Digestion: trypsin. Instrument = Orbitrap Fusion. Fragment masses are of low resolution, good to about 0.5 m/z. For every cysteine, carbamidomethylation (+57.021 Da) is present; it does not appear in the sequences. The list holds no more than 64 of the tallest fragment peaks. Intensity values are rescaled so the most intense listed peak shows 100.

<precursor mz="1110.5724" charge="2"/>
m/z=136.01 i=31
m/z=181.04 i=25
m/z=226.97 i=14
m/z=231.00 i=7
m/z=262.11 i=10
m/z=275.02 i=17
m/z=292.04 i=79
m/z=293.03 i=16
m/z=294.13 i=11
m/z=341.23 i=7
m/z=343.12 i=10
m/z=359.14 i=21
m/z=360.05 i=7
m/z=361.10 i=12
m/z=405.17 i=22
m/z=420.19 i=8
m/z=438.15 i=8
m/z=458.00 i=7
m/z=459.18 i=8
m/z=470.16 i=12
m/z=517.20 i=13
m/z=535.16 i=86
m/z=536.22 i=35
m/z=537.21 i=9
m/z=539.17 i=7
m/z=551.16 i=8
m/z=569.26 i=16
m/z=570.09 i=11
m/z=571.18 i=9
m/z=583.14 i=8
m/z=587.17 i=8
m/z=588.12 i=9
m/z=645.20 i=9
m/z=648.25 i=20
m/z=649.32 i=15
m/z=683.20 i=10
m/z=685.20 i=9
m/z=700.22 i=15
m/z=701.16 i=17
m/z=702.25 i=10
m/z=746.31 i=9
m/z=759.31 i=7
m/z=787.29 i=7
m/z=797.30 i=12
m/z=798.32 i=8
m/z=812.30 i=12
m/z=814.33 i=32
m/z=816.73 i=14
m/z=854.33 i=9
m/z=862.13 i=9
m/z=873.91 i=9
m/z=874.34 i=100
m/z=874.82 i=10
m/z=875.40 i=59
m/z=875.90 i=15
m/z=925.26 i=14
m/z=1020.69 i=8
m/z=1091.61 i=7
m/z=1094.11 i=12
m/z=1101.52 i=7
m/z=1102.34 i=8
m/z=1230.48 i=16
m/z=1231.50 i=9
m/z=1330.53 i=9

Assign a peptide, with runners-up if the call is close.
1. YQIQPFNVENIPELPSGFK, probability 99%

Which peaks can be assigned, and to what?
b2-NH3+ 275.02, b2+ 292.04, b3+ 405.17, y4-H2O+ 420.19, y4+ 438.15, y5-H2O+ 517.20, y5+ 535.16, y5+ 13C 536.22, y10++ 551.16, y6+ 648.25, y8+ 874.34, y11+ 1230.48, y11+ 13C 1231.50

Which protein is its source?
Transglutaminase-like (Tery_1534, Q115K9), residues 349 to 367.

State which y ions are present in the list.
y4, y5, y6, y8, y10 and y11.

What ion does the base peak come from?
The signal at m/z 874.34 corresponds to y8+, namely the last 8 residues (PELPSGFK), charge 1+.